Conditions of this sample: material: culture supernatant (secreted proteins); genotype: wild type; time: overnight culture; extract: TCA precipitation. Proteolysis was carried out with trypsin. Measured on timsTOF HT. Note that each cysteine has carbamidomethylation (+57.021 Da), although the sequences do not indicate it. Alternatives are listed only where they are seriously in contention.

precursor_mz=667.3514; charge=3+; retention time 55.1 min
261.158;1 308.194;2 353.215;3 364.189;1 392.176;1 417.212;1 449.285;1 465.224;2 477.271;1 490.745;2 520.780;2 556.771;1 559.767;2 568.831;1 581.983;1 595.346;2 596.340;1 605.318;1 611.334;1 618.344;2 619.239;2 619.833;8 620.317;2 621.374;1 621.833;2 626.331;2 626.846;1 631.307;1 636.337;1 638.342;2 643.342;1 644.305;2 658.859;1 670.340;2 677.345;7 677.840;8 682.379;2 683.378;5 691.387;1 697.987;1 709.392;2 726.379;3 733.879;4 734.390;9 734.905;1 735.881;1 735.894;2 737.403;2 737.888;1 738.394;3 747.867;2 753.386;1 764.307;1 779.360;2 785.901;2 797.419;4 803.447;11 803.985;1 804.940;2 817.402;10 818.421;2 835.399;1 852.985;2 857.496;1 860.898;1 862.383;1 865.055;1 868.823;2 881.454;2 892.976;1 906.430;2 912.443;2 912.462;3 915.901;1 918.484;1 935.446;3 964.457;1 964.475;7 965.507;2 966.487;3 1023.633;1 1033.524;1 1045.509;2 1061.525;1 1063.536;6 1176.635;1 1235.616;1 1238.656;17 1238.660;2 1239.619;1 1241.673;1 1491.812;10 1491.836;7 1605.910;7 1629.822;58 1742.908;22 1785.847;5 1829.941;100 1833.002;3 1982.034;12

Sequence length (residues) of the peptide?
Residue count: 18.

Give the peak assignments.
b(4)-H2O 353.22; y(3)-NH3 364.19; y(4)-NH3 477.27; y(9)++ 520.78; y(5) 595.35; y(11)++ 619.83; internal PTKDAM 644.31; y(12)++ 677.35; y(6) 726.38; y(13)++ 733.88; y(7) 797.42; y(8) 912.44; b(17)-H2O++ 918.48; y(11) 1238.66; y(14) 1629.82; y(15) 1742.91; y(16) 1829.94

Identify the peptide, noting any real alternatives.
{"AVSIYLN(+0.98)PTKDAMTIFSK": "99%"}